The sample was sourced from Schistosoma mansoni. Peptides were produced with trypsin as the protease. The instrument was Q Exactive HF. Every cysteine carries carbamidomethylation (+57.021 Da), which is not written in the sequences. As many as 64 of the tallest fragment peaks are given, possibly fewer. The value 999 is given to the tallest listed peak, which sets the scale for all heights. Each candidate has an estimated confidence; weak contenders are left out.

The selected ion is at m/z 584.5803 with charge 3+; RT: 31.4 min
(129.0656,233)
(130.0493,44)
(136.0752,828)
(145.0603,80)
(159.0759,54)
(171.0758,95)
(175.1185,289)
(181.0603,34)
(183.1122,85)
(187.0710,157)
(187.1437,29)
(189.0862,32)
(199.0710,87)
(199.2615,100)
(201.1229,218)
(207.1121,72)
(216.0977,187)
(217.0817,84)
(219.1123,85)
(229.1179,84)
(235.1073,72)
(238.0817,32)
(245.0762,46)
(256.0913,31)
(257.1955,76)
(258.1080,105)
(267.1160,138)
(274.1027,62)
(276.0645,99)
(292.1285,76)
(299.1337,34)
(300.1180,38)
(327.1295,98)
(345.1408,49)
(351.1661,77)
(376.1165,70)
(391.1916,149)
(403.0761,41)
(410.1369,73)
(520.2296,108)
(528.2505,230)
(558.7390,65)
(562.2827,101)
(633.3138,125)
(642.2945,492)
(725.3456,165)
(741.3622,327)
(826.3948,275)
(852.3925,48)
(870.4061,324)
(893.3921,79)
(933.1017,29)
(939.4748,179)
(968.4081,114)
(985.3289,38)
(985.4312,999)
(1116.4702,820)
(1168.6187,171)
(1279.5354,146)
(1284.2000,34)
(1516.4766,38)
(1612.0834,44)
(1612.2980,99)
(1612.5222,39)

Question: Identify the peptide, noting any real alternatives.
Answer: AGESGAYMDEVNHTDR, 99%

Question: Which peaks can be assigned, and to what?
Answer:
175.1185: y(1)
391.1916: y(3)
528.2505: y(4)
642.2945: y(5)
741.3622: y(6)
870.4061: y(7)
985.4312: y(8)
1116.4702: y(9)
558.7390: y(9)++
1279.5354: y(10)
129.0656: b(2)
258.1080: b(3)
345.1408: b(4)
852.3925: y(7)-H2O
968.4081: y(8)-NH3
327.1295: b(4)-H2O
145.0603: internal SG
159.0759: internal GE-CO
187.0710: internal GE
189.0862: internal ES-CO
199.0710: internal ES-H2O
207.1121: internal AY-CO
216.0977: internal SGA
217.0817: internal ES
235.1073: internal AY
245.0762: internal DE
256.0913: internal GES-H2O
274.1027: internal GES
292.1285: internal GAY
376.1165: internal MDE
410.1369: internal YMD
136.0752: immonium Y
Looks chimeric with: EVLTYSQEAK (2+, m/z 584.30): b(2) 229.1179, y(5) 562.2827, y(6) 725.3456, y(7) 826.3948, y(8) 939.4748